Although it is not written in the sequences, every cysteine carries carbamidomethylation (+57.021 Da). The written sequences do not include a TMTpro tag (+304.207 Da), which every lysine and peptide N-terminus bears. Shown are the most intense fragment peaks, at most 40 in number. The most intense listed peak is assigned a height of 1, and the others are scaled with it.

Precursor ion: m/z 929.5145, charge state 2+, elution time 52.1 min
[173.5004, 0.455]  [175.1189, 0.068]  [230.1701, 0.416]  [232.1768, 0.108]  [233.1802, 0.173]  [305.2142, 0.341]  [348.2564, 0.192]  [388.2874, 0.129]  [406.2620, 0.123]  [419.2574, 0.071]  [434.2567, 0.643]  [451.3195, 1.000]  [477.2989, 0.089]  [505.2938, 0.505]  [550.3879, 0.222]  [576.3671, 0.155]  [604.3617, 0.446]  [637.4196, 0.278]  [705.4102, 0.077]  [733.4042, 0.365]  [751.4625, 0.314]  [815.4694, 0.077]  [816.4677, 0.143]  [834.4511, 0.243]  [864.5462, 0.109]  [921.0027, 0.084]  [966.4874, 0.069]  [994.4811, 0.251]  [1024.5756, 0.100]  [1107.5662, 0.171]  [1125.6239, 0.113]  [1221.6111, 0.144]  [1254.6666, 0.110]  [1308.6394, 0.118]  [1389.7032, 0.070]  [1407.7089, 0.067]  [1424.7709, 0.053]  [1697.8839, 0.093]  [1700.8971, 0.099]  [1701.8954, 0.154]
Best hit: EAVETCINSVK
Assignment confidence: 99%
Not ruled out: n/a
PTMs: only the fixed ones
Theoretical neutral mass: 1857.0163 Da
Precursor error: -1.0 ppm
Matched intensity: 74%
Cleavages seen: 10 of 10
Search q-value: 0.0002
Observed mass: 1857.014 Da
Order not fixed by the main ion series: none
Peak annotations: y1 = 451.3195, b1 = 434.2567, b2 = 505.2938, b3 = 604.3617, b4 = 733.4042, cleaved tag = 305.2142, y4 = 751.4625, y3 = 637.4196, b6 = 994.4811, b5 = 834.4511, y2 = 550.3879, b7 = 1107.5662, a3 = 576.3671, b8 = 1221.6111, a1 = 406.2620, b9 = 1308.6394, y7 = 1125.6239, y8 = 1254.6666, y5 = 864.5462, y6 = 1024.5756, a2 = 477.2989, parent-NH3²⁺ = 921.0027, a4 = 705.4102, b10-H2O = 1389.7032, a6 = 966.4874, b10 = 1407.7089, y10 = 1424.7709

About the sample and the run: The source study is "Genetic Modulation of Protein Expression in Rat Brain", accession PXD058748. Organism: Rattus norvegicus. Protein cleavage by trypsin. Instrument used: Orbitrap Fusion. Fragmentation used: HCD.